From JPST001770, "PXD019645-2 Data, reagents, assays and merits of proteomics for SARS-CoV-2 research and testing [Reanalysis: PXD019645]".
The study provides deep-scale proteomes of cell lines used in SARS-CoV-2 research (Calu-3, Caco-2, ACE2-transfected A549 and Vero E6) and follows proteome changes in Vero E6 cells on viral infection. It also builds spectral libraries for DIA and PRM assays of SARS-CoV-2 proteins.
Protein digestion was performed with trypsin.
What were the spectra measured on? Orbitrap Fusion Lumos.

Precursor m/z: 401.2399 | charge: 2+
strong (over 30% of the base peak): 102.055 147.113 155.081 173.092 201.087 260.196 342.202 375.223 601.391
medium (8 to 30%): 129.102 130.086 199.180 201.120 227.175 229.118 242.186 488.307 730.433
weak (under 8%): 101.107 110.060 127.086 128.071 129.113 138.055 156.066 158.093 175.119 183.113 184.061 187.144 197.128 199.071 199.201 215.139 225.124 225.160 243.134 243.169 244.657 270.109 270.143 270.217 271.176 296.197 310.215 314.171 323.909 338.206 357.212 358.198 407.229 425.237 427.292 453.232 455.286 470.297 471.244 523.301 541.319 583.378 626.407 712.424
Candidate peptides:
#1 AELLDLK	99%
Theoretical neutral mass: 800.4644 Da | Matched intensity: 85% | Cleavages seen: 6 of 6 | Observed mass: 800.465 Da
Annotation: 101.107 = imm(K), 102.055 = imm(E), 129.102 = y1-H2O, 130.086 = y1-NH3, 147.113 = y1, 173.092 = a2, 199.180 = int(LL-CO), 201.087 = b2, 215.139 = int(EL-CO), 225.124 = int(EL-H2O), 227.175 = int(LL), 229.118 = int(LD), 242.186 = y2-H2O, 243.134 = int(EL), 243.169 = y2-NH3, 244.657 = y4 2+, 260.196 = y2, 314.171 = b3, 342.202 = int(LLD), 357.212 = y3-H2O, 358.198 = y3-NH3, 375.223 = y3, 455.286 = int(LLDL), 470.297 = y4-H2O, 471.244 = int(ELLD), 488.307 = y4, 583.378 = y5-H2O, 601.391 = y5, 712.424 = y6-H2O, 730.433 = y6